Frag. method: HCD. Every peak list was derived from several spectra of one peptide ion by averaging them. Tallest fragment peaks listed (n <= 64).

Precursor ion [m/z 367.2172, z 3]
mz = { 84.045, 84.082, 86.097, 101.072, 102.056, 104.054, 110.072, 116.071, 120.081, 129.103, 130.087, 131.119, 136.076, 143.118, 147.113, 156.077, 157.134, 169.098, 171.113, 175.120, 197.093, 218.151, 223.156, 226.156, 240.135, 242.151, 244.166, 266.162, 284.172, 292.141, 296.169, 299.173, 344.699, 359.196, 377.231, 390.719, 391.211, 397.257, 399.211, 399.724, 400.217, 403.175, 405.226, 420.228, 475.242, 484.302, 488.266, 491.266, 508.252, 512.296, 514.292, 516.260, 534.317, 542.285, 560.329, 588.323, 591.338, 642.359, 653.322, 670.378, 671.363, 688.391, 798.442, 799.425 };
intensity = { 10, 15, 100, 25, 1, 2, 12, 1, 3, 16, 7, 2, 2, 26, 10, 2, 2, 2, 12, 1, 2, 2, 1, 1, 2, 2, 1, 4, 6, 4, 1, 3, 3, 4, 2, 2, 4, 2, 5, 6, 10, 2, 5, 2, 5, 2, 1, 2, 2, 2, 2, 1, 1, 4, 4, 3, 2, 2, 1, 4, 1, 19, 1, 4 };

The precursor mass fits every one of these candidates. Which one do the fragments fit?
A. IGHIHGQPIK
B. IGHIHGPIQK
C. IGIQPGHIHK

Answer: C, IGIQPGHIHK. Ion types: b and y; matched: 2 for A, 2 for B and 9 for C.

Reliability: 0.99
Peak annotations: imm. Q-NH3 (84.045) | imm. K-NH3 (84.082) | imm. L/I (86.097) | imm. Q (101.072) | imm. H (110.072) | y1-H2O (129.103) | y1-NH3 (130.087) | a2 (143.118) | y1 (147.113) | b2 (171.113) | IQ internal (242.151) | y2-H2O (266.162) | y2 (284.172) | PGH internal (292.141) | y5 2+ (296.169) | GIQ internal (299.173) | y6 2+ (344.699) | y3 (397.257) | PGHI internal (405.226) | y4 (534.317) | PGHIH internal (542.285) | y5 (591.338) | y6-NH3 (671.363) | y6 (688.391)